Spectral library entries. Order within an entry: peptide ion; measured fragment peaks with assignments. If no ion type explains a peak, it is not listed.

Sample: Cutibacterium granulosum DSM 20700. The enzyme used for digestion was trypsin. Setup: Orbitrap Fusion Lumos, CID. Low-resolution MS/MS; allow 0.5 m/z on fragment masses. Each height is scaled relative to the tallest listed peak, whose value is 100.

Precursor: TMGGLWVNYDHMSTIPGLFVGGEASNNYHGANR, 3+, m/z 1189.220
417.41, int 16 [y4]
460.33, int 10 [b5]
554.26, int 26 [y5]
628.42, int 10 [b6-H2O]
673.88, int 30 [y13 2+]
717.29, int 16 [y6]
930.79, int 100 [y18 2+]
945.47, int 14 [y8]
987.48, int 13 [b18 2+ or y19 2+]
1032.53, int 42 [y9]
1033.52, int 17 [y9 isotope]
1103.51, int 20 [y10]
1104.63, int 11 [y10 isotope]
1289.80, int 12 [y12]
1311.54, int 11 [b25 2+]
1346.70, int 64 [y13]
1347.72, int 35 [y13 isotope]
1405.66, int 12 [b12]
1445.82, int 30 [y14]
1446.82, int 15 [y14 isotope]
1553.98, int 15 [y28 2+]
1592.93, int 13 [y15]
1593.81, int 16 [b14]
1594.68, int 15 [b14 isotope]
1688.93, int 54 [b15-H2O or y16-NH3]
1706.85, int 87 [b15]
1707.84, int 85 [b15 isotope]
1762.91, int 12 [y17]
1860.01, int 17 [y18]
1974.12, int 14 [b18]
Probability correct: 99%

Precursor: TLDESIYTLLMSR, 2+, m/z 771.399
262.16, int 17 [y2]
393.24, int 56 [y3]
394.13, int 17 [y3 isotope]
459.24, int 18 [b4]
506.33, int 63 [y4]
507.28, int 21 [y4 isotope]
528.33, int 7 [b5-H2O]
546.31, int 8 [b5]
619.41, int 28 [y5]
620.39, int 11 [y5 isotope]
641.39, int 31 [b6-H2O]
642.29, int 16 [b6-H2O isotope]
659.38, int 24 [b6]
660.44, int 9 [b6 isotope]
720.50, int 36 [y6]
762.73, int 32 [precursor-H2O 2+]
804.33, int 13 [b7-H2O]
822.53, int 12 [b7]
883.52, int 100 [y7]
884.56, int 64 [y7 isotope]
923.56, int 9 [b8]
996.61, int 21 [y8]
997.66, int 14 [y8 isotope]
1018.55, int 19 [b9-H2O]
1019.67, int 9 [b9-H2O isotope]
1036.54, int 14 [b9]
1037.58, int 11 [b9 isotope]
1083.68, int 25 [y9]
1084.72, int 20 [y9 isotope]
1131.66, int 17 [b10-H2O]
1132.79, int 15 [b10-H2O isotope]
1149.71, int 18 [b10]
1150.72, int 16 [b10 isotope]
1212.82, int 8 [y10]
1262.68, int 10 [b11-H2O]
1280.60, int 11 [b11]
1281.76, int 9 [b11 isotope]
1327.78, int 25 [y11]
1328.83, int 24 [y11 isotope]
Probability correct: 99%

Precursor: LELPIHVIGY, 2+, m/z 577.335
182.03, int 13 [y1]
215.13, int 19 [a2]
221.09, int 2 [y2-H2O]
239.09, int 42 [y2]
243.11, int 75 [b2]
352.12, int 6 [y3]
356.24, int 31 [b3]
357.25, int 6 [b3 isotope]
456.47, int 17 [y8 2+]
566.35, int 8 [b5]
568.05, int 14 [precursor-H2O 2+]
588.29, int 7 [y5]
589.35, int 3 [y5 isotope]
703.48, int 4 [b6]
798.53, int 100 [y7]
799.51, int 31 [y7 isotope]
802.55, int 13 [b7]
803.49, int 7 [b7 isotope]
911.59, int 70 [y8]
912.59, int 24 [y8 isotope]
915.61, int 68 [b8]
916.56, int 28 [b8 isotope]
972.64, int 12 [b9]
973.62, int 8 [b9 isotope]
1040.64, int 3 [y9]
Probability correct: 99%